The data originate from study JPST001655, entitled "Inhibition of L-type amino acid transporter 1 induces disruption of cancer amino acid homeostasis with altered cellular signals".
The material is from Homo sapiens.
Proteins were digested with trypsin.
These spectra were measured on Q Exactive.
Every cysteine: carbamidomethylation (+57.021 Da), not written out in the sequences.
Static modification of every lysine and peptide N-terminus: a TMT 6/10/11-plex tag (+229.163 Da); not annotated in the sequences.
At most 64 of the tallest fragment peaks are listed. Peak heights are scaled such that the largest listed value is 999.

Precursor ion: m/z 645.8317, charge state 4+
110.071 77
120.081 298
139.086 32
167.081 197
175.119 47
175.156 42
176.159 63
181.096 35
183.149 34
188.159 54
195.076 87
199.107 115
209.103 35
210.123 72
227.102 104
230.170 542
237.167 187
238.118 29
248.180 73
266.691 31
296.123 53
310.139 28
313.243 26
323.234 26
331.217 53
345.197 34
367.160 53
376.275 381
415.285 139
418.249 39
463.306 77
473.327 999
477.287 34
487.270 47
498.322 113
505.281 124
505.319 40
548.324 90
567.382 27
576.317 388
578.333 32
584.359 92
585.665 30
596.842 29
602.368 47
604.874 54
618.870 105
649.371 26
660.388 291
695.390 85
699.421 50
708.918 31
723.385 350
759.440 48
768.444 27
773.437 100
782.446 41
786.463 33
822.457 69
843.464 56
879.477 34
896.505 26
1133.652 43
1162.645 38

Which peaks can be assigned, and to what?
376.275 y1 +K | 473.327 y2 +P | 237.167 y2^2+ | 602.368 y3 +E | 699.421 y4 +P | 331.217 b1 +T | 418.249 b2 +S | 505.281 b3 +S | 576.317 b4 +A | 723.385 b5 +F | 822.457 b6 +V | 879.477 b7 +G | 618.870 b8^2+ +K | 584.359 y3-H2O | 768.444 y5-H3PO4 | 487.270 b3-H2O | 660.388 b9-H3PO4^2+ | 708.918 b10-H3PO4^2+ | 773.437 b11-H3PO4^2+ | 477.287 a3 | 548.324 a4 | 695.390 a5 | 199.107 int(PE-CO) | 227.102 int(PE) | 415.285 int(GK) | 120.081 F immonium | 230.170 intact tag

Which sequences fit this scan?
TSSAFVGKT(+79.97)PEAS(+79.97)PEPK 0.99

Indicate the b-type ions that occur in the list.
b1, b2, b3, b4, b5, b6, b7 and b8.

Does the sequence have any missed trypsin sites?
Yes, 1: after K8.

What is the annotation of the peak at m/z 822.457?
You are looking at b6 at m/z 822.457, which corresponds to the first 6 residues (TSSAFV), charge 1+.